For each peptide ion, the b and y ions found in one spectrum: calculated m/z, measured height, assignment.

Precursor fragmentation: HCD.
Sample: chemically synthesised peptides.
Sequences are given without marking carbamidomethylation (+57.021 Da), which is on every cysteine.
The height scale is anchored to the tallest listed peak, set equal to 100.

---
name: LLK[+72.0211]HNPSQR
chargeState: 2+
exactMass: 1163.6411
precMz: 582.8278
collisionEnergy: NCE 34
Mz: [1051.564, 990.537, 938.480, 738.364, 678.393, 601.305, 564.350, 526.286, 487.262, 469.744, 427.292, 390.210, 369.686, 303.178, 227.175, 175.119]
height: [5, 6, 51, 100, 14, 70, 7, 28, 84, 48, 22, 4, 33, 3, 7, 16]
ion: ["y8", "b8", "y7", "y6", "b5", "y5", "b4", "y8^2+", "y4", "y7^2+", "b3", "y3", "y6^2+", "y2", "b2", "y1"]

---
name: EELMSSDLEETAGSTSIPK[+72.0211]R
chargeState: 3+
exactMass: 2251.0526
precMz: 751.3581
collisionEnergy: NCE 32
Mz: [1347.675, 1218.632, 1163.477, 1089.590, 1034.435, 988.542, 917.505, 905.392, 860.484, 792.308, 773.452, 677.281, 672.404, 590.249, 585.372, 545.299, 503.217, 472.288, 387.229, 375.235, 372.177, 293.190, 236.648, 175.119]
height: [1, 6, 1, 3, 3, 14, 58, 29, 30, 18, 24, 2, 42, 3, 27, 7, 10, 100, 8, 5, 35, 1, 1, 68]
ion: ["y12", "y11", "b10", "y10", "b9", "y9", "y8", "b8", "y7", "b7", "y6", "b6", "y5", "b5", "y4", "y10^2+", "b4", "y3", "y6^2+", "y2", "b3", "y4^2+", "y3^2+", "y1"]

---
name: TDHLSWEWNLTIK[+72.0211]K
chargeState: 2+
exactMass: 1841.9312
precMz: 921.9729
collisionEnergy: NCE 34
Mz: [1496.717, 1489.805, 1383.633, 1376.721, 1289.689, 1282.585, 1169.501, 1103.609, 1055.458, 974.567, 869.379, 813.936, 788.488, 740.336, 692.320, 674.445, 585.254, 561.361, 554.257, 467.225, 460.313, 354.141, 347.229, 147.113]
height: [2, 8, 4, 26, 9, 6, 9, 9, 9, 13, 16, 4, 10, 6, 2, 8, 2, 23, 16, 25, 17, 100, 75, 14]
ion: ["b12", "y11", "b11", "y10", "y9", "b10", "b9", "y8", "b8", "y7", "b7", "y12^2+", "y6", "b6", "b11^2+", "y5", "b9^2+", "y4", "b5", "b4", "y3", "b3", "y2", "y1"]

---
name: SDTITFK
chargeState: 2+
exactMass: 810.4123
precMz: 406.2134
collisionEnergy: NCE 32
Mz: [724.388, 609.361, 508.313, 417.198, 395.229, 305.184, 304.114, 294.181, 254.660, 203.066, 147.113]
height: [26, 100, 28, 1, 85, 6, 15, 44, 1, 65, 56]
ion: ["y6", "y5", "y4", "b4", "y3", "y5^2+", "b3", "y2", "y4^2+", "b2", "y1"]

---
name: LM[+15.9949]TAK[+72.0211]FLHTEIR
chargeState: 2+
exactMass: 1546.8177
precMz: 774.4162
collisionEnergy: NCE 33
Mz: [1287.706, 1260.629, 1186.658, 1131.587, 1115.621, 1030.539, 915.505, 780.396, 768.436, 717.874, 655.352, 644.356, 633.328, 593.833, 558.314, 518.293, 458.256, 433.212, 417.246, 362.174, 288.203, 261.127, 175.119]
height: [84, 3, 48, 2, 67, 3, 100, 2, 57, 9, 75, 20, 3, 13, 11, 37, 2, 5, 12, 20, 53, 33, 34]
ion: ["y10", "b10", "y9", "b9", "y8", "b8", "y7", "b6", "y6", "y11^2+", "y5", "y10^2+", "b5", "y9^2+", "y8^2+", "y4", "y7^2+", "b4", "y3", "b3", "y2", "b2", "y1"]

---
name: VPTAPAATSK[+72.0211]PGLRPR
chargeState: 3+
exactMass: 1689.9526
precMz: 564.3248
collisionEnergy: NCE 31
Mz: [1322.754, 1225.701, 1154.664, 1083.627, 996.536, 982.579, 895.547, 796.449, 747.923, 710.401, 697.399, 695.431, 661.881, 613.354, 598.378, 577.836, 542.317, 537.303, 491.793, 466.266, 428.273, 369.213, 348.219, 298.176, 272.172, 271.182, 197.128, 175.119]
height: [1, 1, 1, 1, 1, 1, 1, 19, 53, 1, 35, 4, 100, 16, 1, 9, 9, 1, 3, 1, 1, 6, 2, 7, 4, 1, 11, 4]
ion: ["y12", "y11", "y10", "y9", "b10", "y8", "y7", "y15^2+", "y14^2+", "b14^2+", "y13^2+", "y6", "y12^2+", "y11^2+", "y5", "y10^2+", "y9^2+", "b6", "y8^2+", "b5", "y3", "b4", "y6^2+", "b3", "y2", "y4^2+", "b2", "y1"]

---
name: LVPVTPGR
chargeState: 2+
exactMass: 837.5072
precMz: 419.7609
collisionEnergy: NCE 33
Mz: [626.362, 529.309, 430.241, 329.193, 313.685, 232.140, 213.160, 175.119]
height: [81, 51, 100, 39, 31, 1, 8, 14]
ion: ["y6", "y5", "y4", "y3", "y6^2+", "y2", "b2", "y1"]

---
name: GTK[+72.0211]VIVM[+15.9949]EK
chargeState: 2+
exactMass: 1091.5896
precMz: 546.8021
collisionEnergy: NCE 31
Mz: [934.528, 734.412, 670.413, 635.343, 571.345, 522.259, 518.291, 467.768, 458.261, 423.191, 359.193, 276.155, 159.076, 147.113]
height: [11, 66, 51, 100, 19, 29, 5, 8, 30, 32, 57, 29, 35, 68]
ion: ["y7", "y6", "b6", "y5", "b5", "y4", "y8^2+", "y7^2+", "b4", "y3", "b3", "y2", "b2", "y1"]

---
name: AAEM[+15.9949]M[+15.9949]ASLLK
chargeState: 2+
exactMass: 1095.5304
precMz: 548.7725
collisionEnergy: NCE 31
Mz: [1025.501, 954.463, 950.432, 825.421, 724.264, 678.385, 637.232, 566.195, 531.350, 513.254, 477.735, 460.313, 413.214, 373.281, 339.696, 272.124, 260.197, 147.113, 143.081]
height: [1, 12, 2, 17, 1, 15, 3, 2, 29, 14, 5, 16, 34, 10, 2, 10, 27, 100, 47]
ion: ["y9", "y8", "b9", "y7", "b7", "y6", "b6", "b5", "y5", "y9^2+", "y8^2+", "y4", "y7^2+", "y3", "y6^2+", "b3", "y2", "y1", "b2"]

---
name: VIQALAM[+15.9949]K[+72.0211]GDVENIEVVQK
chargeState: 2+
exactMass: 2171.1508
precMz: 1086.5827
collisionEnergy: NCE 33
Mz: [1429.753, 1229.637, 1057.589, 829.478, 715.435, 602.351, 596.377, 525.340, 473.308, 412.255, 374.240, 341.218, 275.171, 213.160, 147.113]
height: [16, 53, 14, 20, 10, 47, 21, 20, 34, 100, 71, 96, 38, 26, 16]
ion: ["y12", "y11", "y9", "y7", "y6", "y5", "b6", "b5", "y4", "b4", "y3", "b3", "y2", "b2", "y1"]

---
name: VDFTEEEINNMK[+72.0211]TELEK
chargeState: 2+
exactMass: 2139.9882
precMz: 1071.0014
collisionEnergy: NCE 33
Mz: [1779.832, 1678.784, 1549.741, 1420.699, 1291.656, 1178.572, 1064.529, 950.486, 850.346, 819.446, 721.304, 619.330, 592.261, 518.282, 463.219, 389.239, 362.171, 276.155, 215.103, 147.113]
height: [8, 15, 35, 42, 52, 100, 35, 35, 15, 56, 11, 80, 9, 32, 14, 43, 25, 28, 47, 31]
ion: ["y14", "y13", "y12", "y11", "y10", "y9", "y8", "y7", "b7", "y6", "b6", "y5", "b5", "y4", "b4", "y3", "b3", "y2", "b2", "y1"]

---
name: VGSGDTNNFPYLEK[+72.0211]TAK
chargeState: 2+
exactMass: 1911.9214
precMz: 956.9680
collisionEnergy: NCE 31
Mz: [1813.860, 1497.758, 1396.711, 1282.668, 1168.625, 1021.556, 989.432, 924.504, 892.380, 761.440, 745.311, 698.859, 648.356, 631.268, 519.314, 517.225, 511.282, 416.178, 319.198, 244.129, 218.150, 157.097, 147.113]
height: [1, 5, 5, 13, 23, 100, 1, 6, 4, 11, 1, 2, 24, 6, 21, 2, 5, 7, 13, 4, 12, 6, 12]
ion: ["y16", "y12", "y11", "y10", "y9", "y8", "b10", "y7", "b9", "y6", "b8", "y11^2+", "y5", "b7", "y4", "b6", "y8^2+", "b5", "y3", "b3", "y2", "b2", "y1"]

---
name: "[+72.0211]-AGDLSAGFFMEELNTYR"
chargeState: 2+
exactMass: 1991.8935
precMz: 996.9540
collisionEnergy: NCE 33
Mz: [1202.551, 925.425, 924.442, 795.400, 666.357, 553.273, 528.245, 439.230, 338.182, 201.087, 175.119]
height: [4, 27, 100, 73, 86, 100, 3, 67, 50, 9, 56]
ion: ["y9", "y16^2+", "y7", "y6", "y5", "y4", "y8^2+", "y3", "y2", "b2", "y1"]

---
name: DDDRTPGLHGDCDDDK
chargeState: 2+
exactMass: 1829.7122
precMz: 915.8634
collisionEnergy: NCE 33
Mz: [1569.587, 1454.560, 1329.538, 1228.490, 1179.503, 1074.416, 1064.476, 1007.454, 961.332, 870.395, 858.350, 842.811, 824.273, 800.836, 785.297, 767.251, 757.311, 743.323, 727.784, 670.270, 652.224, 603.237, 590.255, 502.189, 492.194, 377.167, 262.140, 147.113]
height: [22, 23, 12, 47, 55, 18, 17, 85, 81, 78, 41, 71, 100, 91, 68, 22, 26, 48, 40, 28, 77, 24, 22, 45, 23, 49, 84, 31]
ion: ["b14", "b13", "y12", "y11", "b11", "y9", "b10", "b9", "y8", "b8", "y15^2+", "b15^2+", "y7", "y14^2+", "b14^2+", "y6", "b7", "y13^2+", "b13^2+", "b12^2+", "y5", "b5", "b11^2+", "b4", "y4", "y3", "y2", "y1"]